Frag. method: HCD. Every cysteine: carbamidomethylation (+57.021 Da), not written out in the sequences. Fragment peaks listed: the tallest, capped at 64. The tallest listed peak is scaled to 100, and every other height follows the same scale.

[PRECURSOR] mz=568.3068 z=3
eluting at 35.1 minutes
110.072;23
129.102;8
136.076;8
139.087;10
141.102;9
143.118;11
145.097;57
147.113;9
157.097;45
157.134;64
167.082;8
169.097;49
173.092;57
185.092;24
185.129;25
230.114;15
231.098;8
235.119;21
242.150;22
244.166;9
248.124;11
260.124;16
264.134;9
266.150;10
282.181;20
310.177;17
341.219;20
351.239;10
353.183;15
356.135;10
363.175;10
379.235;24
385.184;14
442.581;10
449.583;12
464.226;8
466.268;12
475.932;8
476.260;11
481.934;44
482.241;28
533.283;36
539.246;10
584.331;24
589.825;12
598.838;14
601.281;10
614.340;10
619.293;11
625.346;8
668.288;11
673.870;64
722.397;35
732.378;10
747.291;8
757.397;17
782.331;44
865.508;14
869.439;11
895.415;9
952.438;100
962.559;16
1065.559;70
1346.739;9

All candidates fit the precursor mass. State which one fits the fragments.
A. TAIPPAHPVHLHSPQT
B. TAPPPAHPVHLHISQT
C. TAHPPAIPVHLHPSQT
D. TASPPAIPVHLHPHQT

Answer: D (TASPPAIPVHLHPHQT). For the b and y ions, the match counts are 2 for A, 2 for B, 2 for C and 15 for D.

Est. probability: 0.99
Assignments:
y9: 1065.559
y12²⁺: 673.870
a2: 145.097
b2: 173.092
y13³⁺: 481.934
y9²⁺: 533.283
y13²⁺: 722.397
y4: 482.241
internal PVHLH: 584.331
internal PPAI: 379.235
imm(H): 110.072
internal PAI: 282.181
y14-NH3²⁺: 757.397
b3: 260.124
internal ASPP: 353.183
y2-H2O: 230.114
y3: 385.184
y10²⁺: 589.825
y2: 248.124
y5: 619.293
y7: 869.439
y6: 732.378
y5-H2O: 601.281
internal PHQ: 363.175
internal PPA: 266.150
y12: 1346.739
y2-NH3: 231.098
y11²⁺: 625.346
y4-H2O: 464.226